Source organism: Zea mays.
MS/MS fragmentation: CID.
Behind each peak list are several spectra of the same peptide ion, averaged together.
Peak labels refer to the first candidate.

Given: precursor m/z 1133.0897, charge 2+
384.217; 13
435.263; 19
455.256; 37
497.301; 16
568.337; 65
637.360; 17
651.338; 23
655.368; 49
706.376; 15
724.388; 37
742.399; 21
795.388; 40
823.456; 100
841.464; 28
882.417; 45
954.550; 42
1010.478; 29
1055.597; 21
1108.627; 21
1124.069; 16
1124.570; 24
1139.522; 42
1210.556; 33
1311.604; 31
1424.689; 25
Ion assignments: 823.456 b10-H2O+, 568.337 b7+, 655.368 b8+, 882.417 y8+, 954.550 b11+, 1139.522 y10+, 795.388 y7+, 455.256 b6+, 724.388 b9-H2O+, 1210.556 y11+, 1311.604 y12+, 1010.478 y9+, 841.464 b10+, 1424.689 y13+, 1124.570 precursor-NH3++, 651.338 y5+, 1055.597 b12+, 1108.627 b13-H2O+, 742.399 b9+, 435.263 y3+, 637.360 b8-H2O+, 1124.069 precursor-H2O++, 384.217 b5+
Likeliest peptide: AAAVAALSSVLTAEQSGSSEFLR [confident]
Formula: C97H161N27O35; Calculated mass: 2264.1648 Da